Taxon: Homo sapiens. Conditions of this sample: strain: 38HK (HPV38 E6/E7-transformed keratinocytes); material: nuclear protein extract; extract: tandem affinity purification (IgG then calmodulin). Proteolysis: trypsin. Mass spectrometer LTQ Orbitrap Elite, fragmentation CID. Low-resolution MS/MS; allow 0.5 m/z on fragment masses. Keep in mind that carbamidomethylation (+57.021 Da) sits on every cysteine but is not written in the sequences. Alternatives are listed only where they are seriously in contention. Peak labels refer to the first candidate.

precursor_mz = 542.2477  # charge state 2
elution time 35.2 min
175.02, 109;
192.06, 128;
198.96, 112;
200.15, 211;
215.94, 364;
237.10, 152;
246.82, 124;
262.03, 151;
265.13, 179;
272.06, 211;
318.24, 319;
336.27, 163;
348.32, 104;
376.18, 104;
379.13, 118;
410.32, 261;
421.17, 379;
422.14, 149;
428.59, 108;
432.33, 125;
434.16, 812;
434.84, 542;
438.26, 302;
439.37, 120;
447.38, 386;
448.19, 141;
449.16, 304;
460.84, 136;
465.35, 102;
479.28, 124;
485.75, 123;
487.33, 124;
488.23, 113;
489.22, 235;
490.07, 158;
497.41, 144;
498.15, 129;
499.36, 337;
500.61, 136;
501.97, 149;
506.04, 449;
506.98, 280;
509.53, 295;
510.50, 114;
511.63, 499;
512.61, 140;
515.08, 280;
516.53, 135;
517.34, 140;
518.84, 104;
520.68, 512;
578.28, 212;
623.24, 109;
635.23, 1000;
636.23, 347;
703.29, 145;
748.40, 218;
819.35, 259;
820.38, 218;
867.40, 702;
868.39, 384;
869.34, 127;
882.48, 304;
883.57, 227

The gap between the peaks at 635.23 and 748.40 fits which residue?
Observed 113.17, residue mass 113.08, matched to leucine or isoleucine (L/I).

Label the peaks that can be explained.
175.02	y1
578.28	y4
635.23	y5
748.40	y6
819.35	y7
410.32	y7(2+)
460.84	y8(2+)
265.13	b2
336.27	b3
449.16	b4
506.04	b5
272.06	y2-H2O
237.10	a2
318.24	y5(2+) or b3-H2O
636.23	y5 M+1

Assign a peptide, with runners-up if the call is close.
1) YTAIGCQDR (99%)

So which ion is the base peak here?
Identity of m/z 635.23: y5 - the last 5 residues (GCQDR), charge 1+.

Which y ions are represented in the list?
y1, y4, y5, y6, y7 and y8.

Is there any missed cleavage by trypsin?
Missed sites: 0.